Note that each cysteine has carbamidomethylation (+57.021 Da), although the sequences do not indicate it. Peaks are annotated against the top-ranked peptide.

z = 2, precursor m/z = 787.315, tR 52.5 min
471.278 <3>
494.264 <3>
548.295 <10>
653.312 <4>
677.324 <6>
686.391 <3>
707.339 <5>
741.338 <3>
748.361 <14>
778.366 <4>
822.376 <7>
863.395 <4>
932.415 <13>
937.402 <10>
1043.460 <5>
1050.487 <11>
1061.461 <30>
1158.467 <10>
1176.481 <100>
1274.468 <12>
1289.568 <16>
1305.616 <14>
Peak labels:
| m/z | ion |
|---|---|
| 548.295 | y4 |
| 677.324 | y5 +E |
| 748.361 | y6 +A |
| 863.395 | y7 +D |
| 1274.468 | y10 +DES(+79.97) |
| 932.415 | y8-H3PO4 |
| 1061.461 | y9-H3PO4 |
| 1176.481 | y10-H3PO4 |
| 1289.568 | y11-H3PO4 |
Top candidate: WLDES(+79.97)DAEMELR
Est. probability: 0.99
Modifications: phosphorylation on S5
Elemental formula: C63H97N16O27PS
Calculated mass: 1572.6167 Da
Share of listed intensity explained: 72%
From protein: Very-long-chain (3R)-3-hydroxyacyl-CoA dehydratase 3 (HACD3, Q9P035)
Observed mass: 1572.615 Da
Order taken from the database: W1-L2, D3-S5, M9-R12

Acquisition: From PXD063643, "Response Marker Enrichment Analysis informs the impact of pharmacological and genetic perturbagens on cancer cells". Sample origin: Homo sapiens. Cleavage enzyme: trypsin. Tandem mass spectra were obtained on Q Exactive.